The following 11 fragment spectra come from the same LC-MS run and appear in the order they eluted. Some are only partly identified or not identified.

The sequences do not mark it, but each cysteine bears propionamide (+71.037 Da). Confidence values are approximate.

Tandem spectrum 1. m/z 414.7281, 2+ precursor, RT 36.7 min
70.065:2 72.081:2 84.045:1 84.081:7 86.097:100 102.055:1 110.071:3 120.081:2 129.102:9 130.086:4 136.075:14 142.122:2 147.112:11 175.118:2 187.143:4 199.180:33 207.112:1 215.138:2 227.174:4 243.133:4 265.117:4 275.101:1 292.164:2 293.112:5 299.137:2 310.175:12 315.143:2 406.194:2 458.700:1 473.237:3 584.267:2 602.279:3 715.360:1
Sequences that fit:
1. LLEGDGPK: 0.70
Fragment ions: immonium L/I at 86.097, a2 at 199.180, y1 at 147.112, y1-18 at 129.102, immonium K-17 at 84.081, y1-17 at 130.086, b2 at 227.174, int LE at 243.133, y5 at 473.237, y6 at 602.279, immonium P at 70.065, int LE-28 at 215.138, y6-18 at 584.267, immonium E-18 at 84.045, immonium E at 102.055, y7 at 715.360

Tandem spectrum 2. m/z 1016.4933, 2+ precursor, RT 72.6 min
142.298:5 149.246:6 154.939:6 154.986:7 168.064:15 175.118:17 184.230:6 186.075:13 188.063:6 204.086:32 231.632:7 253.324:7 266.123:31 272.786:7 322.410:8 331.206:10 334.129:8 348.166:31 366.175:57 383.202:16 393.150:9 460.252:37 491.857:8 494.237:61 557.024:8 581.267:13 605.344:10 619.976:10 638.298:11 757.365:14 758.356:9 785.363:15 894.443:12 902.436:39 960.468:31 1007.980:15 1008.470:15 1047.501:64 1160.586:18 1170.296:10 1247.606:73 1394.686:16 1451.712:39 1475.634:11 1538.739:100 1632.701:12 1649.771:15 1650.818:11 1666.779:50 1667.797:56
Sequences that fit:
1. N[Deamidated]LHQSGFSLSGTQVDEGVR: 0.95
Monoisotopic mass: 2030.9657 Da | Error: +3.1 ppm | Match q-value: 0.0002
Fragment ions: y15 at 1538.739, y12 at 1247.606, y10 at 1047.501, b4 at 494.237, b3 at 366.175, y16 at 1666.779, y14 at 1451.712, y17(2+) at 902.436, y4 at 460.252, y9 at 960.468, int HQ at 266.123, b3-18 at 348.166, y11 at 1160.586, y1 at 175.118, y13 at 1394.686, parent-17(2+) at 1007.980, y16-17 at 1649.771, b7 at 785.363, a7 at 757.365, b5 at 581.267, b6 at 638.298, y3 at 331.206

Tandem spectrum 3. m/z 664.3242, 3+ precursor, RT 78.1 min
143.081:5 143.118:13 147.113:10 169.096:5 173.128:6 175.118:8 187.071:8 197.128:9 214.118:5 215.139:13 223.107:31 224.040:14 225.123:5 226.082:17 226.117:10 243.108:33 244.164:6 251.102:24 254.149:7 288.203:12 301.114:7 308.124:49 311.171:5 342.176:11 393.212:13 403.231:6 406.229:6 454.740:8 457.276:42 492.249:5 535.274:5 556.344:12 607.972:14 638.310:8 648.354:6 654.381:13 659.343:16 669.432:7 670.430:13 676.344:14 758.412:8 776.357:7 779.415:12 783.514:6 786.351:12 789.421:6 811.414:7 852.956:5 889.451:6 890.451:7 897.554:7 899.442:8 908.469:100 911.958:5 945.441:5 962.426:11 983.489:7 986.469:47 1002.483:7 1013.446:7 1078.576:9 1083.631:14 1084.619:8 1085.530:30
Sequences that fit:
1. SPQTN[Deamidated]GTTGVEQICVDIR as its M+1 isotope: 0.60
Fragment ions: y5 at 676.344, y2 at 288.203, y1 at 175.118, y3 at 403.231, y6 at 789.421

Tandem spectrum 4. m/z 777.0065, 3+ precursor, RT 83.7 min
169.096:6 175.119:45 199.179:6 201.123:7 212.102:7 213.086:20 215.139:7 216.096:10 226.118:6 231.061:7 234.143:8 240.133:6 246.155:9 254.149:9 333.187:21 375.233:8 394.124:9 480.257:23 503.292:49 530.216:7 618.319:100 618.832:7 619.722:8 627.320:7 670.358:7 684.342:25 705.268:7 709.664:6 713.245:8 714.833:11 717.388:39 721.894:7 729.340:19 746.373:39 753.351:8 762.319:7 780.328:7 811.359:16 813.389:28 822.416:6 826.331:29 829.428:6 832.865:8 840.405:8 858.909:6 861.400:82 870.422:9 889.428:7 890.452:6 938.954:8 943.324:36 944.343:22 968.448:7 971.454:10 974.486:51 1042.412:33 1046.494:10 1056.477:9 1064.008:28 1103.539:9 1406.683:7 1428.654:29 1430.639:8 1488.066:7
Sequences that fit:
1. N[Deamidated]DYATM[Oxidation]LPDSTEIDQDTINR: 0.98
Monoisotopic mass: 2328.0064 Da | Error: -3.7 ppm | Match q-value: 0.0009
Fragment ions: y5 at 618.319, y7 at 861.400, y8 at 974.486, y4 at 503.292, y1 at 175.119, y6 at 746.373, b7 at 826.331, int PD at 213.086, b3 at 394.124, y9 at 1103.539, b6 at 713.245, y17(2+) at 968.448, b2 at 231.061, int TI at 215.139

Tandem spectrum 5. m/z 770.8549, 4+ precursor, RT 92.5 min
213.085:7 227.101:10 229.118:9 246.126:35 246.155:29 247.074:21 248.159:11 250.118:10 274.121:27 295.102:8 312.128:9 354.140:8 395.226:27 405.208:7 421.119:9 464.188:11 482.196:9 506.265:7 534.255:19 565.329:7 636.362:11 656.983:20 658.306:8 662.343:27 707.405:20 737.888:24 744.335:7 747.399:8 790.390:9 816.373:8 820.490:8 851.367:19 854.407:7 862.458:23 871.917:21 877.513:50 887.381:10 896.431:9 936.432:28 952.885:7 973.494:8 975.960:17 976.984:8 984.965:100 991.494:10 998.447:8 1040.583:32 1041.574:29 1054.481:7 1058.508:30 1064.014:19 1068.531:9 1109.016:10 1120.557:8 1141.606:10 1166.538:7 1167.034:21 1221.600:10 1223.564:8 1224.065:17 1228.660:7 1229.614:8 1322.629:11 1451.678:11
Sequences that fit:
1. VCMDLNDTFPEYKETTEESIKETER as its M+2 isotope: 0.98
Monoisotopic mass: 3077.3845 Da | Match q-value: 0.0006
Fragment ions: y16(2+) at 984.965, a2 at 246.126, y17(2+) at 1058.508, y15(2+) at 936.432, y5 at 662.343, b2 at 274.121, y7 at 862.458, y14(2+) at 871.917, y19(2+) isotope at 1167.034, int MD at 247.074, y16(3+) at 656.983, y4 at 534.255, y20(2+) isotope at 1224.065, y16-18(2+) at 975.960, y12 at 1451.678, y11 at 1322.629, int PE at 227.101, y10 at 1221.600, y18(2+) at 1109.016, y8 at 991.494, int CMD at 421.119, y13(2+) at 790.390, int DL at 229.118, y20(2+) at 1223.564, y8-18 at 973.494, y9 at 1120.557, y3 at 405.208, y19(2+) at 1166.538

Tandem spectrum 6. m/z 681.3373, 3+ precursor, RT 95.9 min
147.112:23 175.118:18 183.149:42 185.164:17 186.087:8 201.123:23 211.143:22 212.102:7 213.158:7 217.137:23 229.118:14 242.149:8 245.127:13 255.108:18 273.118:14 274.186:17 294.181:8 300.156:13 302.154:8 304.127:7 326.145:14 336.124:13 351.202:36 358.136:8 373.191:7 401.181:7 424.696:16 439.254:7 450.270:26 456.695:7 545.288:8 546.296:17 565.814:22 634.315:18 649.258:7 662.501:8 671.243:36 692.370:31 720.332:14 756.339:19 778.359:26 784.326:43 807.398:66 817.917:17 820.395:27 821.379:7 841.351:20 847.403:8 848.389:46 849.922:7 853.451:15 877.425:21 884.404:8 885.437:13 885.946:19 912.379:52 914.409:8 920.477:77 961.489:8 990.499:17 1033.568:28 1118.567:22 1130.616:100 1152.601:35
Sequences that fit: unassigned

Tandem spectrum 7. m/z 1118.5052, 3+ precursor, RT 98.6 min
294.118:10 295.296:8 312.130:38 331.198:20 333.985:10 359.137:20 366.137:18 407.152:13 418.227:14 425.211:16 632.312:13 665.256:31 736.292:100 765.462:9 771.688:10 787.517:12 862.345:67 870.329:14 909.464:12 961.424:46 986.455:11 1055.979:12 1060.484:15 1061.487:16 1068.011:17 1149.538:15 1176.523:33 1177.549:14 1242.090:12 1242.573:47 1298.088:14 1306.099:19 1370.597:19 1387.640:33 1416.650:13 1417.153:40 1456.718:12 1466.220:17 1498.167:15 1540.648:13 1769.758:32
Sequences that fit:
1. SPCYGYQWVSEEHEEAHHTAYLVFSPSK as its M+1 isotope: 0.90
Monoisotopic mass: 3351.4931 Da | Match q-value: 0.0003
Fragment ions: y23(2+) at 1387.640, b3 at 359.137, y3 at 331.198, y22(2+) at 1306.099, b7 at 870.329, y4 at 418.227, y21(2+) at 1242.090, y18(2+) at 1055.979

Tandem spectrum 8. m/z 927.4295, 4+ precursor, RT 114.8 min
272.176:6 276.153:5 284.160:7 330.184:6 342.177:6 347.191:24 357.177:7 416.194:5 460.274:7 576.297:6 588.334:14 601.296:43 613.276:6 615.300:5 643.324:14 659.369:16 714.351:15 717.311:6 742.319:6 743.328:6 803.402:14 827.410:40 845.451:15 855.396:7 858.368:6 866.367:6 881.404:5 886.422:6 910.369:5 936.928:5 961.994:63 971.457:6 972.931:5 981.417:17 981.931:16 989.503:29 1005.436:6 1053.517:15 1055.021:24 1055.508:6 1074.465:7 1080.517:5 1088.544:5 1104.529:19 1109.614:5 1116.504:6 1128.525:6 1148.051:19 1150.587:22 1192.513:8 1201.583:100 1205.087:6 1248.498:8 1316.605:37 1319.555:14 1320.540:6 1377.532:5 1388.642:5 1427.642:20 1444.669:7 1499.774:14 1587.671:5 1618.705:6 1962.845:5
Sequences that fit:
1. MVVGGAQAGDAGTYHCTAAEWIQDPDGSWAQIAEK as its M+2 isotope: 0.99
Monoisotopic mass: 3703.6671 Da | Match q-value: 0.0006
Fragment ions: y11 at 1201.583, y11(2+) at 601.296, y12 at 1316.605, y9 at 989.503, y3 at 347.191, y13-17 at 1427.642, y10 at 1104.529, b20(2+) at 981.417, y6 at 659.369, b8 at 714.351, y7 at 845.451, y5 at 588.334, b7 at 643.324, b21(2+) at 1074.465, int IQD at 357.177, y13 at 1444.669, y4 at 460.274, b3 at 330.184, b10 at 886.422, y2 at 276.153, y16(2+) at 936.928

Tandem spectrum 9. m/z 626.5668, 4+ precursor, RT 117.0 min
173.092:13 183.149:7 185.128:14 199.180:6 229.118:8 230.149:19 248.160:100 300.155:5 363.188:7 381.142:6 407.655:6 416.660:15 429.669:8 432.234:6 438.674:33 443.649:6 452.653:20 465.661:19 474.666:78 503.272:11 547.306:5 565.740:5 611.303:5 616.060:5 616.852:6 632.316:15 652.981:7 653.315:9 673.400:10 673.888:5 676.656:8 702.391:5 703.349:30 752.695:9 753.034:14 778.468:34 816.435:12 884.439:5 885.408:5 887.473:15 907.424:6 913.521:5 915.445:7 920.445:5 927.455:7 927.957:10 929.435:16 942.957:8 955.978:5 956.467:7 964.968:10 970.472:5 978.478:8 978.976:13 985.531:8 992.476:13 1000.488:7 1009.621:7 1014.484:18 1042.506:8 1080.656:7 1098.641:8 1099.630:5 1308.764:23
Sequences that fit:
1. TATESFASDPILYRPVAVALDTK, carrying a calcium ion in place of two protons (+37.947 Da) at an undetermined site: 0.40
Fragment ions: y2 at 248.160, y14(2+) at 778.468, y2-18 at 230.149, b19(2+) at 1014.484, b17(2+) at 929.435, b18(2+) at 978.976, b2 at 173.092, y12(2+) at 673.400, y19-17(2+) at 1042.506, y3 at 363.188, y11(2+) at 616.852, b18-17(2+) at 970.472, y5 at 547.306, b17-18(2+) at 920.445, int ALD at 300.155, b16-17(2+) at 885.408, y9 at 913.521

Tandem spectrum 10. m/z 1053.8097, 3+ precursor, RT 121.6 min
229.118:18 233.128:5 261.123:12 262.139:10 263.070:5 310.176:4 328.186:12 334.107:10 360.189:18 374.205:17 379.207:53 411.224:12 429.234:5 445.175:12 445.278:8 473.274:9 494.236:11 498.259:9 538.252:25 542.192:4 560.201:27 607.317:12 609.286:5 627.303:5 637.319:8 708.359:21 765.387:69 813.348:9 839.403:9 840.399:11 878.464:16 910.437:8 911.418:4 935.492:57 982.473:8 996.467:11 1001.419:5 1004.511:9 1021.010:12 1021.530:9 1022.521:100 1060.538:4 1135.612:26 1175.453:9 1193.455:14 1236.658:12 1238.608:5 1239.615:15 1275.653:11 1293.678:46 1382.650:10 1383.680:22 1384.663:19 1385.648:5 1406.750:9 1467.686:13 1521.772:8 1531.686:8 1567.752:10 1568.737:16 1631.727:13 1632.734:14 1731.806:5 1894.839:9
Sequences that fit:
1. EVVTSEDGSDCPEAM[Oxidation]DLGTLSGIGTLDGFR as its M+1 isotope: 0.90
2. EVVTSEDGSDCP[Oxidation]EAMDLGTLSGIGTLDGFR as its M+1 isotope: 0.10
Too few site-determining ions to place the modification firmly.
Monoisotopic mass: 3157.4067 Da | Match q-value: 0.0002
Fragment ions, assuming the first: y10 at 1022.521, y7 at 765.387, y9 at 935.492, y3 at 379.207, y13 at 1293.678, int PEAM[Oxidation]D at 560.201, y11 at 1135.612, y6 at 708.359, b2 at 229.118, y8 at 878.464, b11 at 1193.455, y12 at 1236.658, y5 at 607.317, b3 at 328.186, int PEAM[Oxidation] at 445.175, b4-18 at 411.224, y13-18 at 1275.653, y4 at 494.236, int AM[Oxidation]D at 334.107, y10-18 at 1004.511, y14 at 1406.750, b11-18 at 1175.453, b5-18 at 498.259, y15 at 1521.772, b6-18 at 627.303, b4 at 429.234, int M[Oxidation]D at 263.070, b10-18 at 1001.419, b3-18 at 310.176

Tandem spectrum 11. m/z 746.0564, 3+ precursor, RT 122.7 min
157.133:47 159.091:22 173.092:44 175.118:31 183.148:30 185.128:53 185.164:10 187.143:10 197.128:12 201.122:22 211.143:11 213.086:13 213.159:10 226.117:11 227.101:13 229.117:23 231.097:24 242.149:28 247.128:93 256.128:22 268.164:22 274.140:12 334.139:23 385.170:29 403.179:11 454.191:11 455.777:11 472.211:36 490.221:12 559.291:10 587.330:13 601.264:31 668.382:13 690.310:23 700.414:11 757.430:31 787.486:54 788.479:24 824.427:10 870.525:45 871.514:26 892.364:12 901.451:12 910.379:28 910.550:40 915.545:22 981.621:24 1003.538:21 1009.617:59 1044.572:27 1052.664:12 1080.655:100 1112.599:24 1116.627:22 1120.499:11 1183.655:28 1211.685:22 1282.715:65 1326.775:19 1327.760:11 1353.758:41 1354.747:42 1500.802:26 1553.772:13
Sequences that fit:
1. TATESFASDPILYRPVAVALD: 0.90
Monoisotopic mass: 2235.1423 Da | Error: +2.3 ppm | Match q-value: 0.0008
Fragment ions: y2 at 247.128, b2 at 173.092, b5-18 at 472.211, b4-18 at 385.170, int AVA at 242.149, b9 at 910.379, y2-18 at 229.117, b7-18 at 690.310, int PVA at 268.164, y10 at 1116.627, b3-18 at 256.128, y9 at 1003.538, y12 at 1326.775, y6 at 587.330, b3 at 274.140, b9-18 at 892.364, b5 at 490.221, b17-18(2+) at 901.451, b4 at 403.179, b11 at 1120.499

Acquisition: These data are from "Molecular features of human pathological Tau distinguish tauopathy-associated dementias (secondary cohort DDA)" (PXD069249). Sample origin: Homo sapiens. Pathological Tau was isolated from post-mortem brain tissue of people with different tauopathies to find disease-specific molecular features. This subset compares progressive supranuclear palsy, corticobasal degeneration and Pick's disease in one brain region (Brodmann area 39). Sample details: material: brain tissue, Brodmann area 39; extract: sarkosyl-insoluble fraction; clinical group: progressive supranuclear palsy. enzyme=trypsin. The instrument in this experiment was Q Exactive HF; ions were fragmented by HCD.